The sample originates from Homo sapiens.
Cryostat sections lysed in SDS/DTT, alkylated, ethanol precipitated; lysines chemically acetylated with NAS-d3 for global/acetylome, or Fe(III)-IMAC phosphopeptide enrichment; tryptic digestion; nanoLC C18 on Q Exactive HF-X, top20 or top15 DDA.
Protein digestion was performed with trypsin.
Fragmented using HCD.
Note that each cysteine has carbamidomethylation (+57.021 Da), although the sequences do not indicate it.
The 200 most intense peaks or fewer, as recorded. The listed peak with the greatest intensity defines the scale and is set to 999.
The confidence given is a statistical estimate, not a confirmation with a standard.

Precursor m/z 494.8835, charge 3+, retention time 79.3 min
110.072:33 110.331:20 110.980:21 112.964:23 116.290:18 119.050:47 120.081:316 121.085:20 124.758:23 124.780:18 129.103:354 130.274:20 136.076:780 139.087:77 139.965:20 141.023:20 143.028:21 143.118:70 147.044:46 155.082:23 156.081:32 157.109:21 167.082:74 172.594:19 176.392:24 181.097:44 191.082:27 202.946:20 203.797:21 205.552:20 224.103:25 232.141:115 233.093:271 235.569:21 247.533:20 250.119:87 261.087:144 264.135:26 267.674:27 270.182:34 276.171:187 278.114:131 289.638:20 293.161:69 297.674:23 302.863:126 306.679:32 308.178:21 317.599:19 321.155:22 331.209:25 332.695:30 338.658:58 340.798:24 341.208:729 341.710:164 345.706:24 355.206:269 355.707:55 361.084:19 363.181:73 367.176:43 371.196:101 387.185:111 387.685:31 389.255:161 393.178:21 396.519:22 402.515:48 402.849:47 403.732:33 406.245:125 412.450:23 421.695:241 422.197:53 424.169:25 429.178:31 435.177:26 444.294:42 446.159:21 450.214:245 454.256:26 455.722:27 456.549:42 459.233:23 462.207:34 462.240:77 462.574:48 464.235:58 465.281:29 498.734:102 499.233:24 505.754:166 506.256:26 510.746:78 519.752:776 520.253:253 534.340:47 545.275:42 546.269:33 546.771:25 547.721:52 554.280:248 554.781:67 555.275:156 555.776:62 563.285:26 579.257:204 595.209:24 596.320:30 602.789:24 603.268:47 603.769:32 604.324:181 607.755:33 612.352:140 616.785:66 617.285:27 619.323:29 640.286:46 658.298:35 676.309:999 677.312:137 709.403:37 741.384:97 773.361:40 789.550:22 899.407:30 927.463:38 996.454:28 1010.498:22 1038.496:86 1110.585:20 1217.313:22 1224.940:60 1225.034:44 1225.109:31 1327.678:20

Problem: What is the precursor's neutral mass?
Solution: 1481.629 Da, which is the difference m/z − 1.00728 multiplied by 3.

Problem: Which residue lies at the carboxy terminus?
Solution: Arginine, written R.

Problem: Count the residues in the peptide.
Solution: Residue count: 11.

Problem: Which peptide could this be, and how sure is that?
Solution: YNPT[Phospho]WHCIVGR
Confidence in the match: near certain
Alternative assignments: none close

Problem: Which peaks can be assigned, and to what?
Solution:
imm. H 110.07
imm. Y 136.08
y_1-H2O 157.11
y_2 232.14
a_2 250.12
b_2-NH3 261.09
internal-IVG 270.18
b_2 278.11
y_3 331.21
y_6²⁺ 371.20
y_9³⁺ 402.52
y_9³⁺ 13C 402.85
y_4 444.29
y_7-NH3²⁺ 455.72
y_7²⁺ 464.24
y_8-H3PO4²⁺ 505.75
y_8-H3PO4²⁺ 13C 506.26
y_9-H3PO4²⁺ 554.28
y_9-H3PO4²⁺ 13C 554.78
y_9²⁺ 603.27
y_9²⁺ 13C 603.77
y_5 604.32
y_6 741.38
y_7 927.46
y_8-H3PO4 1010.50